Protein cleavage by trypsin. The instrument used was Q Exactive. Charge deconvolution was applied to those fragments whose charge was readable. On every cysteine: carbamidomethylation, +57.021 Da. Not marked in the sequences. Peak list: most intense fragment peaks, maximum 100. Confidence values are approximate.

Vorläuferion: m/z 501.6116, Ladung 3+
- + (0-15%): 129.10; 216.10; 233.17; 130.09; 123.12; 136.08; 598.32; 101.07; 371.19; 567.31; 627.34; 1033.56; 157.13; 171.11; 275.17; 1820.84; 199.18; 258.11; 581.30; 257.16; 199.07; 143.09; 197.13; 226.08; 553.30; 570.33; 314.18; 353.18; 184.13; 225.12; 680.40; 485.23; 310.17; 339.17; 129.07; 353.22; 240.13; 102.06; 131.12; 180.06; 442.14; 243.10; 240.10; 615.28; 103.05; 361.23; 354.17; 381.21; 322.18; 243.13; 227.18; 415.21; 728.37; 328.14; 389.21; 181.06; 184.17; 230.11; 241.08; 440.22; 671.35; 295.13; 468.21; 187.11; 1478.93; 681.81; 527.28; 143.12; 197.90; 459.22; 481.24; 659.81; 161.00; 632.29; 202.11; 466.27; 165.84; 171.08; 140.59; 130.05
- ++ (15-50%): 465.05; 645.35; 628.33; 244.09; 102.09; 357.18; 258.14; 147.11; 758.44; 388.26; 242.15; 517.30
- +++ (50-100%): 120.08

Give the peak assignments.
* 101.07 = Q immonium
* 102.06 = E immonium
* 120.08 = F immonium
* 129.07 = internal GA
* 129.10 = y1-H2O
* 130.09 = y1-NH3
* 143.12 = internal IG-CO
* 147.11 = y1
* 171.11 = internal IG
* 199.18 = internal II-CO
* 216.10 = a2
* 225.12 = internal EI-H2O
* 226.08 = b2-H2O
* 227.18 = internal II
* 230.11 = internal QE-CO
* 240.10 = internal QE-H2O
* 242.15 = internal IQ
* 243.13 = internal EI
* 244.09 = b2
* 257.16 = y2-H2O
* 258.11 = internal QE
* 258.14 = y2-NH3
* 275.17 = y2
* 314.18 = y5-H2O++
* 339.17 = b3-H2O
* 353.18 = internal IQE-H2O
* 357.18 = b3
* 371.19 = internal IQE
* 388.26 = y3
* 389.21 = internal FIQ
* 517.30 = y4
* 527.28 = b5
* 581.30 = b6-NH3
* 598.32 = b6
* 627.34 = y5-H2O
* 628.33 = y5-NH3
* 645.35 = y5
* 758.44 = y6
* 1033.56 = y9

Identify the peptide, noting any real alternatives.
NEIIGAFIQELQK - very strong

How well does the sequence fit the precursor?
m/z calculated: 501.6120. Resulting error: -0.7 ppm.